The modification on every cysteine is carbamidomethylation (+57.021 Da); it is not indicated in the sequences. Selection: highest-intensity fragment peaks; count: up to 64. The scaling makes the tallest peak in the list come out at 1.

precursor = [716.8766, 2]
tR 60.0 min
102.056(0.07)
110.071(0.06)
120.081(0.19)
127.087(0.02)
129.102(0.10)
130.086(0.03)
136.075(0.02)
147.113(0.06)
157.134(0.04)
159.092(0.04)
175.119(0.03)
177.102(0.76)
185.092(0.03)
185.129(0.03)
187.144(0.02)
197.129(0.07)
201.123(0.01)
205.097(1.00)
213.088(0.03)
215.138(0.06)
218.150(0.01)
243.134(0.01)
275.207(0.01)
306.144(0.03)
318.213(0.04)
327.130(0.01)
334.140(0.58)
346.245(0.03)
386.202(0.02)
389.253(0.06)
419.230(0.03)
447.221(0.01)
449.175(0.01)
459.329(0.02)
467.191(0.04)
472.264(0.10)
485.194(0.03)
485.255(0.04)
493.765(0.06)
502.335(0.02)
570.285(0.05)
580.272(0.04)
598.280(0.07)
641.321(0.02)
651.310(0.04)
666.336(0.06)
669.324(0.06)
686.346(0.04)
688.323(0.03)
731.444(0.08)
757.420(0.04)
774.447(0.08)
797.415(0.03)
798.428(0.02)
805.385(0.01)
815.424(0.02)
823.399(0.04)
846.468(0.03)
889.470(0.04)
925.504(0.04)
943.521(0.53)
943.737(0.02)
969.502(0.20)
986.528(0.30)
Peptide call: GFEIPDGGSALAK[+43.0058]K
Confidence: 0.90
Alternatives: none close
PTMs: carbamylation on K13
Molecular formula: C63H101N17O21
Theoretical neutral mass: 1431.7358 Da
Precursor error: +2.0 ppm
Bond coverage: 9 of 13
Protein's organism: Dreissena polymorpha
Observed mass: 1431.739 Da
Ions assigned:
m/z 147.113: y1+
m/z 318.213: y2+
m/z 389.253: y3+
m/z 502.335: y4+
m/z 774.447: y8+
m/z 889.470: y9+
m/z 986.528: y10+
m/z 493.765: y10++
m/z 205.097: b2+
m/z 334.140: b3+
m/z 447.221: b4+
m/z 129.102: y1-H2O+
m/z 130.086: y1-NH3+
m/z 757.420: y8-NH3+
m/z 969.502: y10-NH3+
m/z 485.255: y10-NH3++
m/z 177.102: a2+
m/z 306.144: a3+
m/z 419.230: a4+
m/z 157.134: internal AL-CO
m/z 185.092: internal PD-CO
m/z 185.129: internal AL
m/z 213.088: internal PD
m/z 215.138: internal EI-CO
m/z 243.134: internal EI
m/z 327.130: internal PDGG
m/z 102.056: imm E
m/z 120.081: imm F

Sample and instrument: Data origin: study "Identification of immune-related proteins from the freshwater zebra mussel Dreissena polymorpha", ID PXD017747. The sample derives from Dreissena polymorpha. Protein digestion was performed with trypsin. The experiment used Q Exactive HF as its mass spectrometer.